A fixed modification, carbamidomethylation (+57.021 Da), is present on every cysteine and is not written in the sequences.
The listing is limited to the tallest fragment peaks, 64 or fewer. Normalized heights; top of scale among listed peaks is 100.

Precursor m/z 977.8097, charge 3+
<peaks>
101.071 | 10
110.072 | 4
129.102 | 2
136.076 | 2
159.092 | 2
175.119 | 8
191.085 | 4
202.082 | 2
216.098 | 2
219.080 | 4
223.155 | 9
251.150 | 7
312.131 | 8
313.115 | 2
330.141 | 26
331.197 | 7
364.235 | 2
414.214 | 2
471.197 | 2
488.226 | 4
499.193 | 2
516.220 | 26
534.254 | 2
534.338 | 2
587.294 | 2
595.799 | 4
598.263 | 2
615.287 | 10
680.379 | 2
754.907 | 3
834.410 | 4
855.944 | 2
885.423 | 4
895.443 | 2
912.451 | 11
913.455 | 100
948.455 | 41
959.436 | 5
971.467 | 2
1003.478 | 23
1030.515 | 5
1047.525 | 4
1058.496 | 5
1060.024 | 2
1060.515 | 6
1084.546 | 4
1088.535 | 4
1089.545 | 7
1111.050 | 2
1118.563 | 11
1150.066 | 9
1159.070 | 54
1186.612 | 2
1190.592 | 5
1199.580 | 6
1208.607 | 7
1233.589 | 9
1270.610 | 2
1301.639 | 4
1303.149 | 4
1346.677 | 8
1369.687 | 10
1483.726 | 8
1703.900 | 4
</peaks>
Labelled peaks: imm Q 101.071; imm H 110.072; imm W 159.092; y1 175.119; b2 202.082; internal SQ 216.098; internal HL-CO 223.155; internal HL 251.150; b3-H2O 312.131; b3-NH3 313.115; b3 330.141; internal QWV 414.214; a4 488.226; b4-NH3 499.193; b4 516.220; a5 587.294; b5-NH3 598.263; b5 615.287; y8 948.455; y18^2 1003.478; y9 1047.525; y19^2 1060.024; y10 1118.563; y21-H2O^2 1150.066; y21^2 1159.070; y22^2 1208.607; y11 1233.589; y23^2 1301.639; y12 1346.677; y13 1483.726
Leading candidate: NSQWVPTLPNSSHHLDAVPCSTTINR (almost certain)
PTMs: only the fixed ones; Formula: C125H195N39O41S; Calculated monoisotopic mass: 2930.4093 Da; Precursor mass error: -0.7 ppm; Backbone bonds with an ion: 13 of 25; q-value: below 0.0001; Precursor neutral mass: 2930.407 Da

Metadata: The sample: material: SDS-PAGE gel band of immunoprecipitate; treatment: immunoprecipitation with monoclonal antibody; extract: antibody pull-down, in-gel digest. Enzyme used for proteolysis: trypsin. Fragmentation = HCD.